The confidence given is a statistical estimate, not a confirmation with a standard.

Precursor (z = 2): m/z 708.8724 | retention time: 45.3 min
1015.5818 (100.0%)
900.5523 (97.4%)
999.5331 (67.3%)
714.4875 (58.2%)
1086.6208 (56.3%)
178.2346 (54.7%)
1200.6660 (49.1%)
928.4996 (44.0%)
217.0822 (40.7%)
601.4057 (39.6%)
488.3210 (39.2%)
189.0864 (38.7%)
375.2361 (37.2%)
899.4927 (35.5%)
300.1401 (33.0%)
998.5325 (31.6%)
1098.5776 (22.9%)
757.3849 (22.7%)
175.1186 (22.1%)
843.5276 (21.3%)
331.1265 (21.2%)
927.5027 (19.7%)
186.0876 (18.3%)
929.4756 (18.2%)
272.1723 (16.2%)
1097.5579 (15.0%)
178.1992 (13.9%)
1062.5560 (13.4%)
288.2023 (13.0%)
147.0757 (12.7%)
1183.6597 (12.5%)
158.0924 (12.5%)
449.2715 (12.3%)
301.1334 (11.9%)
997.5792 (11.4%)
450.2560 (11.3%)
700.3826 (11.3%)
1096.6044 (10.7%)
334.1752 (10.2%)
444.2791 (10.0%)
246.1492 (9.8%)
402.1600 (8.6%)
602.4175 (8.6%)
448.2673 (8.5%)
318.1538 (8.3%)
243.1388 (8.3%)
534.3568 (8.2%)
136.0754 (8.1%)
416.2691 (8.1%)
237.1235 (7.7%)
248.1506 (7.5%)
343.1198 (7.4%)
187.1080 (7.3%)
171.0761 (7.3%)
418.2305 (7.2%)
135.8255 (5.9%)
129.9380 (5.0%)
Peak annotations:
mz,ion
175.1186,y1
288.2023,y2
375.2361,y3
488.3210,y4
601.4057,y5
714.4875,y6
843.5276,y7
900.5523,y8
1015.5818,y9
1086.6208,y10
1200.6660,y11
217.0822,b2
331.1265,b3
402.1600,b4
158.0924,y1-NH3
997.5792,y9-H2O
189.0864,a2
186.0876,NA internal
Putative peptide: SENADGELLLSIR
Certainty: confident
Theoretical neutral mass: 1415.7256 Da
Mass error: +3.3 ppm
Intensity explained: 52%
Bond coverage: 11 of 12
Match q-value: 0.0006
Observed mass: 1415.730 Da

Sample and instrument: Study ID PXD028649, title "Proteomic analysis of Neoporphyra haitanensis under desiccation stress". Biological source: Pyropia haitanensis. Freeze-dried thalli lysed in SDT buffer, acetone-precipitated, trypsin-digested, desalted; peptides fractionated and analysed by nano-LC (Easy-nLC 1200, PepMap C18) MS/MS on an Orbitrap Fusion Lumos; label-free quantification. Conditions of this sample: material: thalli; treatment: hydrated (control). Proteolytic enzyme: trypsin. Recorded with HCD fragmentation (instrument: Orbitrap Fusion Lumos).